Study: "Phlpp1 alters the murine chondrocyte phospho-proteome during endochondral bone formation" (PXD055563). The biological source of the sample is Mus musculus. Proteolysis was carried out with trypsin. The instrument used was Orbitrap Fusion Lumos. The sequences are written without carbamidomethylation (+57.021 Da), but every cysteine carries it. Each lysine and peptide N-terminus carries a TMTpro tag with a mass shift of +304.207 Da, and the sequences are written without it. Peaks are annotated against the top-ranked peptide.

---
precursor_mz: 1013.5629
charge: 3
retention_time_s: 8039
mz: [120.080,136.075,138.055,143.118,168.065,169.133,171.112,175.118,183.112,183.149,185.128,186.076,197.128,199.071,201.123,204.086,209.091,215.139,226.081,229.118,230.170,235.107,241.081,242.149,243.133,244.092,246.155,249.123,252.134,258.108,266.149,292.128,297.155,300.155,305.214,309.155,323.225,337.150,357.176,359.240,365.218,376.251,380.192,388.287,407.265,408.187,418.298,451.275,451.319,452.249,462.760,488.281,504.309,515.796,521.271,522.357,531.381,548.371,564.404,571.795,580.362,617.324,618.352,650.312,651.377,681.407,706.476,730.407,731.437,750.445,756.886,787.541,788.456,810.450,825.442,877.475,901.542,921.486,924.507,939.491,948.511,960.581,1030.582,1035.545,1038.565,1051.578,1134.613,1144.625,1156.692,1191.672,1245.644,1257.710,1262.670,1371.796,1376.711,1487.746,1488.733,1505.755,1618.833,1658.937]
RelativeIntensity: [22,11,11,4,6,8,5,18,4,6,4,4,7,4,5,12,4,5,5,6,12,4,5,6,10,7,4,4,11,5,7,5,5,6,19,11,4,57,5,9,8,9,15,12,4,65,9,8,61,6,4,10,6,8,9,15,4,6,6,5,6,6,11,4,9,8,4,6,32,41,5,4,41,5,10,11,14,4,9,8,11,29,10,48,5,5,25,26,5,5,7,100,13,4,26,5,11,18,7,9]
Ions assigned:
451.319: y1
580.362: y2
681.407: y3
810.450: y4
939.491: y5
1038.565: y6
376.251: b1
504.309: b2
618.352: b3
731.437: b4
788.456: b5
901.542: b6
1030.582: b7
1144.625: b8
1257.710: b9
921.486: y5-H2O
300.155: GLE internal
357.176: LEN internal
305.214: cleaved tag
Rank 1: AQNIGLENLLEVITSTVEETEK
Posterior probability: 99%
PTMs: only the fixed ones | Error: -0.4 ppm | Intensity explained: 31% | Bond coverage: 15 of 21 | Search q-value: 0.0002 | Neutral mass: 3037.667 Da | Residues the ladder does not order: L10-T16